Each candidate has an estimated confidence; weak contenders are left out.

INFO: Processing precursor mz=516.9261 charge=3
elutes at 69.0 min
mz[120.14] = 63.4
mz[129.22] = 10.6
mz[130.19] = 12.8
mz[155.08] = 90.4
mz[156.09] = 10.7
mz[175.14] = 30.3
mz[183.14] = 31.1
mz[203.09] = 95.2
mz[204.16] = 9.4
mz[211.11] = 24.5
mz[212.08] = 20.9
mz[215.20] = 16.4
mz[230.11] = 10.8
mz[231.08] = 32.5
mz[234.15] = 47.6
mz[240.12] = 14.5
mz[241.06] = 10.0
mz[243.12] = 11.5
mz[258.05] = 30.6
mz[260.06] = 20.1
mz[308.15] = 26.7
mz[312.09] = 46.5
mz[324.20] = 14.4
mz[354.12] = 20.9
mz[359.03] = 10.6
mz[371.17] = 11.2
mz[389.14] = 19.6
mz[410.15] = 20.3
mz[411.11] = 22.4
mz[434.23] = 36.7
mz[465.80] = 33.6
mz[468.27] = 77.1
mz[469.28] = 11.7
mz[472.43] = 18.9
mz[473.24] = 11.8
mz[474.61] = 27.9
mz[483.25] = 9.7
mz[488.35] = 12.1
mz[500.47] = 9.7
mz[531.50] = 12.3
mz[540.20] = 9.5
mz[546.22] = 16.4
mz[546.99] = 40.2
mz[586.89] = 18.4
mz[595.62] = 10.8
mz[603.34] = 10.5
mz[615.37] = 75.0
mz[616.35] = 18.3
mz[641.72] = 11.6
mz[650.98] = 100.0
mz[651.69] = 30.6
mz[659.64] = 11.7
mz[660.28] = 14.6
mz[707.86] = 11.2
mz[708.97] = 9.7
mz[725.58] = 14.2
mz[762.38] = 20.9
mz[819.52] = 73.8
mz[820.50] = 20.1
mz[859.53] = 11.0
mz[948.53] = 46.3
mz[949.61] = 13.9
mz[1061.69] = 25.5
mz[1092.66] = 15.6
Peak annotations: 175.14 = y1 +R | 312.09 = y2 +H | 468.27 = y4 +GV | 615.37 = y5 +F | 308.15 = y5 2+ | 762.38 = y6 +F | 819.52 = y7 +G | 410.15 = y7 2+ | 948.53 = y8 +E | 474.61 = y8 2+ | 1061.69 = y9 +I | 531.50 = y9 2+ | 725.58 = y12 2+ +MQE | 231.08 = b2 +VM | 488.35 = b4 +QE | 203.09 = a2 | 120.14 = F immonium | 469.28 = y4 M+1 | 616.35 = y5 M+1 | 820.50 = y7 M+1 | 949.61 = y8 M+1
First choice: VMQEIEGFFGVHR
Match probability: 99%
PTMs: none
Chemical formula: C70H105N19O19S
Error: +0.6 ppm
Intensity explained: 46%
Bond coverage: 10 of 12
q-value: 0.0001
Measured neutral mass: 1547.756 Da

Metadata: The specimen is from Methylorubrum extorquens PA1. Sample details: strain: PA1; material: bacterial cells. Digestion was done with trypsin. Measured on Orbitrap Fusion (HCD). MS2 resolution: low (0.5 m/z tolerance).